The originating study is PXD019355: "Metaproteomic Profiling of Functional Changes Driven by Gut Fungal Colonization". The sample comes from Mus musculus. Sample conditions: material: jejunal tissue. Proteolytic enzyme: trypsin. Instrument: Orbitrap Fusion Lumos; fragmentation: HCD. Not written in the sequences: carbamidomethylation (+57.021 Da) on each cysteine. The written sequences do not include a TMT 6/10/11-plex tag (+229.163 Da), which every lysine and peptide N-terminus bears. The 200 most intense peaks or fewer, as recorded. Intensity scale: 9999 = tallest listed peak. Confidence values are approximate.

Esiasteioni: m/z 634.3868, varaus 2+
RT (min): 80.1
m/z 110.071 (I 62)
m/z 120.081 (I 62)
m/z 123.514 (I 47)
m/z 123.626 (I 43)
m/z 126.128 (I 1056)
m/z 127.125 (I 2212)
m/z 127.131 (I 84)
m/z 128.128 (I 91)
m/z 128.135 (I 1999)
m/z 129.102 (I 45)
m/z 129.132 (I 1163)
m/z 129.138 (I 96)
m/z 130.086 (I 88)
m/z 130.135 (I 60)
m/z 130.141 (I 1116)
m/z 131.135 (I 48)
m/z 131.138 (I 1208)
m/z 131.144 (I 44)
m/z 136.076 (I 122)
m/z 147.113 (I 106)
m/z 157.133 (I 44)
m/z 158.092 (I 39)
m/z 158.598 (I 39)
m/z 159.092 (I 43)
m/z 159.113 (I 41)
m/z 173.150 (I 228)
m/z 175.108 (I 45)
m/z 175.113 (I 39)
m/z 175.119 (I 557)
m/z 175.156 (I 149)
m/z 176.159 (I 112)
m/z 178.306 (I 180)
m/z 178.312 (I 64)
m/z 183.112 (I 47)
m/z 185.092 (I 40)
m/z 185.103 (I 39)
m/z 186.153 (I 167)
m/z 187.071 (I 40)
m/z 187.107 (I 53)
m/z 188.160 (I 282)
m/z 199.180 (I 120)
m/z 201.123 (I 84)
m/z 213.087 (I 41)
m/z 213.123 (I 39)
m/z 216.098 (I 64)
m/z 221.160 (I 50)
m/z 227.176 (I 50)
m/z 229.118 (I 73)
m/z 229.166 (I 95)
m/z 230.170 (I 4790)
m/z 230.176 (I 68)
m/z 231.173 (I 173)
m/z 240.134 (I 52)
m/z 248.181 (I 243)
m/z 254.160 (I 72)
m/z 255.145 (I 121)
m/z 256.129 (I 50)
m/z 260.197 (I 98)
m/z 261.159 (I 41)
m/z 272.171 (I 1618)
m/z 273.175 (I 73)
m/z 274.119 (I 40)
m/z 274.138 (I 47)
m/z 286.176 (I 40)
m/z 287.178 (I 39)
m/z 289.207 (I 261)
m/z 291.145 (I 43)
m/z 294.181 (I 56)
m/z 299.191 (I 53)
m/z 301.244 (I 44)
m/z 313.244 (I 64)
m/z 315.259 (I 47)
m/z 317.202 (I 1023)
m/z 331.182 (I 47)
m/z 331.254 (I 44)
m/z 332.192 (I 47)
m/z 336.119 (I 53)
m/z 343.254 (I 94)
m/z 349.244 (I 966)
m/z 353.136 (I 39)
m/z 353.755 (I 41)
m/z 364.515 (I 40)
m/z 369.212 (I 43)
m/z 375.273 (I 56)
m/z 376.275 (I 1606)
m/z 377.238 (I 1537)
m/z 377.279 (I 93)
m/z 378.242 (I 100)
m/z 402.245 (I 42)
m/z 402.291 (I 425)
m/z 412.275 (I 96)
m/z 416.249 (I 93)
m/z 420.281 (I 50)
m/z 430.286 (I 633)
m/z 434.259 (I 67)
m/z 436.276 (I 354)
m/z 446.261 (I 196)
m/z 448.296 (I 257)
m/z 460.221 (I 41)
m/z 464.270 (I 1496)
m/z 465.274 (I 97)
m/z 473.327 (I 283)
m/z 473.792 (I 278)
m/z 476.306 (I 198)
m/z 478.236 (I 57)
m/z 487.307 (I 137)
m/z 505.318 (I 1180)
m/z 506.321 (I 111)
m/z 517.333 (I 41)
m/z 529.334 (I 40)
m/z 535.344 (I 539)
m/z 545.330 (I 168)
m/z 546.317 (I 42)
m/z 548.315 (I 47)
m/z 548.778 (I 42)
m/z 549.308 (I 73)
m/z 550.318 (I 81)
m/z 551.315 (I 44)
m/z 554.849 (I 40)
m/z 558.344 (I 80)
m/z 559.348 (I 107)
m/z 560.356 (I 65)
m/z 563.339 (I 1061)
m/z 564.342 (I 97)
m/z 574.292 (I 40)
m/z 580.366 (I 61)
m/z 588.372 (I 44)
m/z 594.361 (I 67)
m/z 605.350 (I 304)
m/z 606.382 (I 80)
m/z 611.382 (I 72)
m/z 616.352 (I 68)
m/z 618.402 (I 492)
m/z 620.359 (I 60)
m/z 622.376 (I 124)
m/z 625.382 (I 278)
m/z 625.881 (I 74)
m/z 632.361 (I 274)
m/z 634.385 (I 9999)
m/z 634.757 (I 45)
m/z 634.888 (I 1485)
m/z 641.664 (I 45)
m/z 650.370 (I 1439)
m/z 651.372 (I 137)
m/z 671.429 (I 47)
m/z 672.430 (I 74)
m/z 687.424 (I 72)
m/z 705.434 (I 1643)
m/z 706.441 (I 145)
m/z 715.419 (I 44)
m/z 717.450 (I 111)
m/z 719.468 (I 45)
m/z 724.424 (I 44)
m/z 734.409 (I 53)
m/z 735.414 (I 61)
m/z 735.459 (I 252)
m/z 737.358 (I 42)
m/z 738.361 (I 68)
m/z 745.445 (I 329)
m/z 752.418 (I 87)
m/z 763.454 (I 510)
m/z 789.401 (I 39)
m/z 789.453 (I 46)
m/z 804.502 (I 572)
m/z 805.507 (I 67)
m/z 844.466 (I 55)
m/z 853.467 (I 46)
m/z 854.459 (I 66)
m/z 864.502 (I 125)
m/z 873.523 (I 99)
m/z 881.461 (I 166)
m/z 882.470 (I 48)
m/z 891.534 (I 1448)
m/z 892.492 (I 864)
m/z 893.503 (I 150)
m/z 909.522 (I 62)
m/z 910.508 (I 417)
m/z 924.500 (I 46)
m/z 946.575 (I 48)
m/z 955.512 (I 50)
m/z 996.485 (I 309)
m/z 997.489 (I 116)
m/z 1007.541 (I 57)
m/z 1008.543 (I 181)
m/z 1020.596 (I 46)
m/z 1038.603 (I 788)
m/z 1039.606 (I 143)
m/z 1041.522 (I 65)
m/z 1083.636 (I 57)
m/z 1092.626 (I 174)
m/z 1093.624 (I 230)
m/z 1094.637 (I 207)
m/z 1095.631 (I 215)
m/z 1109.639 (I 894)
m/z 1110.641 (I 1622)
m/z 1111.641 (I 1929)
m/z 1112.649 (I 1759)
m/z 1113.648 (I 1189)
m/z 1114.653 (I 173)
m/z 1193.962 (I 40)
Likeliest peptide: FSVSIEK
Estimated confidence: 0.99
Not ruled out: none found
Modifications: only the fixed ones | Theoretical neutral mass: 1266.7589 Da | Cleavages seen: 6 of 6 | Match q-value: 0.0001 | Neutral mass: 1266.759 Da
Explained peaks: y1+ +K (376.275) | y2+ +E (505.318) | y3+ +I (618.402) | y4+ +S (705.434) | y5+ +V (804.502) | y6+ +S (891.534) | b1+ +F (377.238) | b2+ +S (464.270) | b3+ +V (563.339) | b4+ +S (650.370) | b5+ +I (763.454) | b6+ +E (892.492) | y2-H2O+ (487.307) | y4-H2O+ (687.424) | y6-H2O+ (873.523) | b2-H2O+ (446.261) | b3-H2O+ (545.330) | b4-H2O+ (632.361) | b5-H2O+ (745.445) | a1+ (349.244) | a2+ (436.276) | a3+ (535.344) | a4+ (622.376) | a5+ (735.459) | a6+ (864.502) | precursor-H2O++ (625.382) | precursor++ (634.385) | internal-SV-CO (159.113) | internal-SI-H2O (183.112) | internal-SV (187.107) | internal-SI (201.123) | internal-SVS-H2O (256.129) | internal-SVS (274.138) | imm. F (120.081) | tag ion (230.170) | reporter ion (126.128) | reporter ion (127.125) | reporter ion (127.131) | reporter ion (128.128) | reporter ion (128.135) | reporter ion (129.132) | reporter ion (129.138) | reporter ion (130.135) | reporter ion (130.141) | reporter ion (131.135) | reporter ion (131.138) | reporter ion (131.144) | tag ion isotope (231.173) | y1+ isotope (377.279) | b1+ isotope (378.242) | b2+ isotope (465.274) | y2+ isotope (506.321) | b3+ isotope (564.342) | precursor-H2O++ isotope (625.881) | precursor++ isotope (634.888) | b4+ isotope (651.372) | y4+ isotope (706.441) | y5+ isotope (805.507) | b6+ isotope (893.503)